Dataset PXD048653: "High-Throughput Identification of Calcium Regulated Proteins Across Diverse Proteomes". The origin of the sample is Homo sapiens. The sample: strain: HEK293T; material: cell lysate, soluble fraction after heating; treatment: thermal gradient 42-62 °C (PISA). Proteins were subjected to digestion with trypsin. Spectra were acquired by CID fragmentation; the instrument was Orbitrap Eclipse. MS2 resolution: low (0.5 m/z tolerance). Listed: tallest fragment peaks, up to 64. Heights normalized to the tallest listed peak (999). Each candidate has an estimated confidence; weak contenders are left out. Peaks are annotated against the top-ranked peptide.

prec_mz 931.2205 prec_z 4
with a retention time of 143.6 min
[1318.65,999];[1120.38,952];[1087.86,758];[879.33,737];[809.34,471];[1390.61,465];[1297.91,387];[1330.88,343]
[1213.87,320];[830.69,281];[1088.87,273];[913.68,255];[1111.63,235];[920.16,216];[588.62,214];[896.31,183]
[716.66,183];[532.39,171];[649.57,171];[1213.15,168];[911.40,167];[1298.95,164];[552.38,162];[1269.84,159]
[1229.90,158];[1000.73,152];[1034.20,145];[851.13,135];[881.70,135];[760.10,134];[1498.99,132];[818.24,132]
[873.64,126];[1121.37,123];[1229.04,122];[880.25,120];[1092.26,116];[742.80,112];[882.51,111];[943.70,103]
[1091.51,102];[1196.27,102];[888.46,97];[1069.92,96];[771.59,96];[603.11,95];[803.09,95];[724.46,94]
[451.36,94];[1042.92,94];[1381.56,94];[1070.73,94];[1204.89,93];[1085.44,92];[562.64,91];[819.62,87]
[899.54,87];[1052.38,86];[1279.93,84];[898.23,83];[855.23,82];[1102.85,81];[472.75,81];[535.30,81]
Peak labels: y1 +K(+304.21) 451.36 | y2 +T 552.38 | y9 1204.89 | y9(2+) 603.11 | y12(2+) +AEN 760.10 | y14(2+) +C(+57.02)C(+57.02) 920.16 | y16(2+) +DI 1034.20 | y18(2+) +GD 1120.38 | y19(2+) +W 1213.15 | y19(3+) 809.34 | y20(2+) +L 1269.84 | y21(3+) +P 879.33 | y23(2+) +GS 1390.61 | b3 +(+304.21)-IGI 588.62 | b4 +Q 716.66 | b5 +N 830.69 | b6 +L 943.70 | b7 +G 1000.73 | b8 +S 1087.86 | b10 +PL 1297.91 | b17(2+) 1102.85 | b8 isotope 1088.87 | b10 isotope 1298.95
Sequence: (+304.21)-IGIQNLGSPLWGDDIC(+57.02)C(+57.02)AENGGNSHSLTK(+304.21)
Reliability: 99%
Modified residues: a TMTpro tag on the N-terminus, carbamidomethylation on C16, carbamidomethylation on C17 and a TMTpro tag on K29 | Formula: C146[13C]14H255N41[15N]4O52S2 | Precursor error: +1.2 ppm | Cleavages seen: 15 of 28 | Species: Homo sapiens